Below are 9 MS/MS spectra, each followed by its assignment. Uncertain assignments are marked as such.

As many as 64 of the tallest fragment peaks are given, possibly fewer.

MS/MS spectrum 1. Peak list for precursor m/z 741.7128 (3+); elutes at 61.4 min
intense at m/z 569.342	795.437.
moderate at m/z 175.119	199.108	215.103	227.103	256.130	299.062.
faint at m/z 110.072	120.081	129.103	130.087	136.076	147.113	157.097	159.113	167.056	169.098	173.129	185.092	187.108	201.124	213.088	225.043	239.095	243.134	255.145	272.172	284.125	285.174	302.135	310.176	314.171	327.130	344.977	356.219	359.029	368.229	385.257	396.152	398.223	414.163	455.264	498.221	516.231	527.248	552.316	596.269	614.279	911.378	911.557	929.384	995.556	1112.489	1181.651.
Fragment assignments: {"y1 +R": 175.119, "y2 +P": 272.172, "y4 +ED": 516.231, "b3 +FLH": 398.223, "b8": 795.437, "y2-NH3": 255.145, "y4-H2O": 498.221, "y5-NH3": 596.269, "int(GGDP)": 327.130, "H immonium": 110.072, "F immonium": 120.081}
Best candidate: FLHVVAGADTKGKGGGDPEDPR
ID confidence: 0.45
Lower-ranked matches: other (prob. 0.55)
Observed mass: 2222.117 Da

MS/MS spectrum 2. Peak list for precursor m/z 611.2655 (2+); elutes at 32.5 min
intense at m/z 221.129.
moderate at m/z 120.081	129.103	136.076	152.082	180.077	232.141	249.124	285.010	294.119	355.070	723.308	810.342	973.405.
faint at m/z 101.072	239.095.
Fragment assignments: {"y2 +GR": 232.141, "y6": 723.308, "y7 +S": 810.342, "y8 +Y": 973.405, "b2 +TF": 249.124, "a2": 221.129, "F immonium": 120.081, "Y immonium": 136.076}
Best candidate: TFYSC[Carbamidomethyl]TTEGR
ID confidence: 0.90
Lower-ranked matches: n/a
Modifications: carbamidomethylation on C5; Monoisotopic mass: 1220.5132 Da; Precursor mass error: +2.7 ppm; Observed mass: 1220.516 Da; Residues the ladder does not order: T1-F2, C5-E8, G9-R10

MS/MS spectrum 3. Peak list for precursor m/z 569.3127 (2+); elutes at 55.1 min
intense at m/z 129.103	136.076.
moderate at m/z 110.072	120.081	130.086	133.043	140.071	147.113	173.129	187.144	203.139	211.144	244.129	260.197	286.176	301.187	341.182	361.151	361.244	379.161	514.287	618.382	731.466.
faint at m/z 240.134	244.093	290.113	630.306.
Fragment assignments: {"y1 +K": 147.113, "y3 +LT": 361.244, "b2 +KD": 244.129, "b6": 630.306, "y1-H2O": 129.103, "y1-NH3": 130.086, "F immonium": 120.081}
Best candidate: KDVDTAFLTK
ID confidence: 0.90
Lower-ranked matches: n/a
Modifications: none; Monoisotopic mass: 1136.6077 Da; Precursor mass error: +2.7 ppm; Observed mass: 1136.611 Da; Residues the ladder does not order: K1-D2, V3-A6, L8-T9

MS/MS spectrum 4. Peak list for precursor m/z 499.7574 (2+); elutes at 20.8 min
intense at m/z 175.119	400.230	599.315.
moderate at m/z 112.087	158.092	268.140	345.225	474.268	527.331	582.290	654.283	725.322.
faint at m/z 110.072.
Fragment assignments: {"y1 +R": 175.119, "y3 +AV": 345.225, "y4 +E": 474.268, "b2 +[Gln->pyro-Glu]-QR": 268.140, "b5 +QEE": 654.283, "b6 +A": 725.322, "y1-NH3": 158.092, "R-NH3 immonium": 112.087}
Best candidate: [Gln->pyro-Glu]-QRQEEAVR
ID confidence: 0.99
Lower-ranked matches: n/a
Modifications: cyclisation to pyroglutamate on the N-terminus; Monoisotopic mass: 997.4941 Da; Precursor mass error: +6.1 ppm; Observed mass: 997.500 Da; Residues the ladder does not order: Q1-R2, Q3-E4

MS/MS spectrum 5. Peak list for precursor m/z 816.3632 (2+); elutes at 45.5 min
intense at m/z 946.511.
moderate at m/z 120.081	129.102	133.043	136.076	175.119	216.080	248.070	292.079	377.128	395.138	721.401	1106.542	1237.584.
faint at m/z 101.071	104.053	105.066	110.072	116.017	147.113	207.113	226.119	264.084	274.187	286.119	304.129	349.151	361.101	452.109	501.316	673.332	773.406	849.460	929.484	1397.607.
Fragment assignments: {"y1 +R": 175.119, "y2 +V": 274.187, "y4 +QV": 501.316, "y6 +GY": 721.401, "y7 +Q": 849.460, "y8 +P": 946.511, "y9 +C[Carbamidomethyl]": 1106.542, "y10 +M": 1237.584, "y11 +C[Carbamidomethyl]": 1397.607, "b3 +FSC[Carbamidomethyl]": 395.138, "y8-NH3": 929.484, "b3-H2O": 377.128, "a2": 207.113, "int(PQ)": 226.119, "int(SC[Carbamidomethyl])": 248.070, "int(C[Carbamidomethyl]M-CO)": 264.084, "int(C[Carbamidomethyl]M)": 292.079, "int(QGY)": 349.151, "int(C[Carbamidomethyl]MC[Carbamidomethyl])": 452.109, "int(PQGYQV)": 673.332, "Q immonium": 101.071, "M immonium": 104.053, "F immonium": 120.081, "C(cam) immonium": 133.043, "Y immonium": 136.076}
Best candidate: FSC[Carbamidomethyl]MC[Carbamidomethyl]PQGYQVVR
ID confidence: 0.99
Lower-ranked matches: n/a
Modifications: carbamidomethylation on C3 and carbamidomethylation on C5; Monoisotopic mass: 1630.7054 Da; Precursor mass error: +3.9 ppm; Observed mass: 1630.712 Da; Residues the ladder does not order: F1-S2, G8-Y9, Q10-V11

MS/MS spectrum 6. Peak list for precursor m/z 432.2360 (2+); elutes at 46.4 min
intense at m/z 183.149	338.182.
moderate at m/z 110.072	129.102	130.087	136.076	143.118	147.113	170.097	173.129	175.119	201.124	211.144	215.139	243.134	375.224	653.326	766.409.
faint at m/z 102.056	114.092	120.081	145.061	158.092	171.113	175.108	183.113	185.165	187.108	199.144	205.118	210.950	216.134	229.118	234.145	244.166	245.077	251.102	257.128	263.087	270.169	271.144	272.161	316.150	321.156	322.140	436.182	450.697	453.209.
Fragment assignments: {"y1 +R": 175.119, "y2 +Y": 338.182, "y3 +D": 453.209, "y5 +SI": 653.326, "y6 +I": 766.409, "b2 +PI": 211.144, "y1-NH3": 158.092, "y2-NH3": 321.156, "y3-NH3": 436.182, "a2": 183.149, "int(IS-CO)": 173.129, "int(IS-H2O)": 183.113, "int(IS)": 201.124, "int(ID)": 229.118, "int(SID)": 316.150, "Y immonium": 136.076}
Best candidate: PISIDYR
ID confidence: 0.75
Lower-ranked matches: other (prob. 0.25)
Observed mass: 862.457 Da

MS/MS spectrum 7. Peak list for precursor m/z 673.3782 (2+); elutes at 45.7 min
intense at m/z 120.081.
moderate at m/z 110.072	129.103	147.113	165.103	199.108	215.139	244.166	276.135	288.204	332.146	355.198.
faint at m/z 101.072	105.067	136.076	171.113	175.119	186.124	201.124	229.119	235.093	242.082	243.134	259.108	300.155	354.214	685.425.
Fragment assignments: no ion series assigned
Best candidate: not identified
Observed mass: 1344.742 Da

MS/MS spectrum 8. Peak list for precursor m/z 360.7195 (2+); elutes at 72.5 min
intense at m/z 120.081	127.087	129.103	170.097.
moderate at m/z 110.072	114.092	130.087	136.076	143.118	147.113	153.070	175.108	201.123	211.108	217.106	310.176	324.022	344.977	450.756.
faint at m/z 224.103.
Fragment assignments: no ion series assigned
Best candidate: none found
Observed mass: 719.424 Da

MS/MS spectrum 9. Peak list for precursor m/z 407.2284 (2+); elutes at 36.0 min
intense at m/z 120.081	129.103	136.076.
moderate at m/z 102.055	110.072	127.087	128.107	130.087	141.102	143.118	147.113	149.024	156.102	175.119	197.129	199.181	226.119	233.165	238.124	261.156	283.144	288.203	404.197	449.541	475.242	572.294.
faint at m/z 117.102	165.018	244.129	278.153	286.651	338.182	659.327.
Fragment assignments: no ion series assigned
Best candidate: no reliable match
Observed mass: 812.442 Da

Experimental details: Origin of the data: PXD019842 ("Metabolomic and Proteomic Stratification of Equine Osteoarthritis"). The material is from Equus caballus. The peptides come from proteins digested with trypsin. The instrument was Q Exactive.